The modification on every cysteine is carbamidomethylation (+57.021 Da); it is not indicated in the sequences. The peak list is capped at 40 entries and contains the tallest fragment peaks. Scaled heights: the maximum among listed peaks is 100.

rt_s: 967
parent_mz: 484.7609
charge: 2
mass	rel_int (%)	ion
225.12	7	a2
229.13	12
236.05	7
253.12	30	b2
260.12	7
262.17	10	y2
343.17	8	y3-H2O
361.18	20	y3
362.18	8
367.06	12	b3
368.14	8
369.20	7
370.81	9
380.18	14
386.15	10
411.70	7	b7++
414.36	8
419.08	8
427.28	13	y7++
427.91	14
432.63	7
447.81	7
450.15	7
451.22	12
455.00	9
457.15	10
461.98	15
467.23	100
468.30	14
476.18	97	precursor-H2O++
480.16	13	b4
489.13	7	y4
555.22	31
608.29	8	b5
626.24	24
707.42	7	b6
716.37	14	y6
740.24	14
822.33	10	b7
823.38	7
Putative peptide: DHNIKVDK
Posterior probability: 0.99
Competing matches: none found
Monoisotopic mass: 967.5087 Da | Backbone bonds with an ion: 7 of 7 | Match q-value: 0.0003 | Organism: Bacillus subtilis | Order taken from the database: none

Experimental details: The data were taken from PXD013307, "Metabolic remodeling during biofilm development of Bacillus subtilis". Biological source: Bacillus subtilis subsp. subtilis NCIB 3610 = ATCC 6051 = DSM 10. Time-resolved study of metabolic remodeling during pellicle biofilm development in Bacillus subtilis, combining metabolomics, transcriptomics and proteomics. Biofilm cells were sampled at time points from 8 to 32 hours of growth; these runs are proteomic analyses of late biofilm time points. The sample: strain: NCIB 3610; material: pellicle biofilm cells; time: 28 h. The protease used was trypsin. Precursor fragmentation: HCD. Fragment tolerance: 0.5 m/z.